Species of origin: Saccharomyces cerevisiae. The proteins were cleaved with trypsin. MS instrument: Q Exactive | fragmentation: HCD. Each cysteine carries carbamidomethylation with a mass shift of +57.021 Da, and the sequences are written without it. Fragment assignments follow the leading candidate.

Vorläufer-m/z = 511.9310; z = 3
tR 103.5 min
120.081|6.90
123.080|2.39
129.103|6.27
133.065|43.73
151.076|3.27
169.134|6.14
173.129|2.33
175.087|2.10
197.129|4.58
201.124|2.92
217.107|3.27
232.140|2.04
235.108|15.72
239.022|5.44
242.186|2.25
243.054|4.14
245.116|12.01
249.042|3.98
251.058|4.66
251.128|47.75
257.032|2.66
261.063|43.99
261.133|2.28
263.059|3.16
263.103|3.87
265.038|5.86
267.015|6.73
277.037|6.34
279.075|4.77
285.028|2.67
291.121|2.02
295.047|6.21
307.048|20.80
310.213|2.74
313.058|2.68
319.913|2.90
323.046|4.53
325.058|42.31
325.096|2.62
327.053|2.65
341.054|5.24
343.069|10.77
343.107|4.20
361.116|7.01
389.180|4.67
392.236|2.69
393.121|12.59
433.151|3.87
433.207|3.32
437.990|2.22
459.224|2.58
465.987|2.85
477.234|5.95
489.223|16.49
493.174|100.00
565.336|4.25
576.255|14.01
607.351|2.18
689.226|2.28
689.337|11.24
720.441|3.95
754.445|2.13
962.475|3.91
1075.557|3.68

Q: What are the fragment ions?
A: 232.14 -> y2 | 489.22 -> y4 | 245.12 -> y4(2+) | 576.26 -> y5 | 689.34 -> y6 | 962.48 -> y9 | 1075.56 -> y10 | 263.10 -> b2 | 459.22 -> b4 | 235.11 -> a2 | 120.08 -> imm. F

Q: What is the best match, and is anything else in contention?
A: DFPVISSVLSPCGR
P(correct): 99%
Close rivals: none close

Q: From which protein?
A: Eukaryotic translation initiation factor 2A (YGR054W, P53235), residues 31 to 44.